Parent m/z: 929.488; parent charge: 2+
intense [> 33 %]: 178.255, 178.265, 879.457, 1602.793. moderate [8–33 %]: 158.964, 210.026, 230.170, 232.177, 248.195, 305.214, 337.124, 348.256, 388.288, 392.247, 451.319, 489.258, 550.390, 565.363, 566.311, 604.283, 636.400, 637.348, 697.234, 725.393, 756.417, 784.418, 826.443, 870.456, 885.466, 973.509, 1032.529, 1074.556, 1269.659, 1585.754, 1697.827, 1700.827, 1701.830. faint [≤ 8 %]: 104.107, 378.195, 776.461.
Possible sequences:
- (tmtpro)-SSSAFTFTC(cam)NK(tmtpro): high, 99%
Chemical formula: C69[13C]14H130N16[15N]4O25S
Backbone bonds with an ion: 9 of 10
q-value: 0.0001
Protein's organism: Mus musculus
Residues the ladder does not order: none
Matched peaks: 451.319 y1; 784.418 b5; 305.214 cleaved tag; 637.348 b4; 725.393 y3; 885.466 b6; 392.247 b1; 826.443 y4; 565.363 y2; 1074.556 y6; 1032.529 b7; 973.509 y5; 756.417 a5; 566.311 b3

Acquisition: The analysed material came from Mus musculus. Conditions of this sample: material: heart. The digest was prepared with trypsin. Acquisition: HCD on Orbitrap Fusion Lumos.